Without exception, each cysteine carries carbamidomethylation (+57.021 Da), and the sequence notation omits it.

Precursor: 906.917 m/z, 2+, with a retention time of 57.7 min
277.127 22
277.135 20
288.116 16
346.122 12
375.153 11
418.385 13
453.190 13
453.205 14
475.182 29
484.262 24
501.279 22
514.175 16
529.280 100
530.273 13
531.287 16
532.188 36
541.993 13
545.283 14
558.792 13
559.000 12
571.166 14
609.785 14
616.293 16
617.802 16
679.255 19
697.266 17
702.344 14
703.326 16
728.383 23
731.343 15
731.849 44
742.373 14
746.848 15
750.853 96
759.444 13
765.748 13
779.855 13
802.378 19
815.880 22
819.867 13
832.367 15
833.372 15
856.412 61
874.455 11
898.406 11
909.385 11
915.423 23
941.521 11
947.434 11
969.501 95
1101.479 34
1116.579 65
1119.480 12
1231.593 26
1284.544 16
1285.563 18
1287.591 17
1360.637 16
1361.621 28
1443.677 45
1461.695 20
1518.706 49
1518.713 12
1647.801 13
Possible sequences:
#1 VGAGPFPTELFDETGEF	99%
PTMs: none; Elemental formula: C84H117N17O28; Protein match: Adenylosuccinate synthetase (purA, P0A7D6); Protein positions: 274-290; Neutral mass: 1811.819 Da; Termini: one end was not made by the enzyme; Order not fixed by the main ion series: V1-F6, P7-E9, E16-F17
Marked peaks:
| m/z | ion |
|---|---|
| 288.116 | int. ETG |
| 346.122 | int. DET |
| 453.205 | y4 |
| 501.279 | a6 |
| 529.280 | b6 |
| 679.255 | y6-H2O |
| 697.266 | y6 |
| 703.326 | int. PTELFD |
| 856.412 | b9 |
| 898.406 | p-NH3++ |
| 969.501 | b10 |
| 1116.579 | b11 |
| 1231.593 | b12 |
| 1284.544 | y11 |
| 1360.637 | b13 |
| 1443.677 | b14-H2O |
| 1461.695 | b14 |
| 1518.713 | b15 |

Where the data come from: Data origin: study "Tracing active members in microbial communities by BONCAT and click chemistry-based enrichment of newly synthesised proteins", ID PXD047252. Species listed for the study: Saccharomyces cerevisiae and Escherichia coli str. K-12 substr. W3110. Conditions of this sample: extract: newly synthesised protein eluate (amino acid-blocked streptavidin beads). Enzyme used for proteolysis: trypsin. Run on Bruker Daltonics timsTOF series.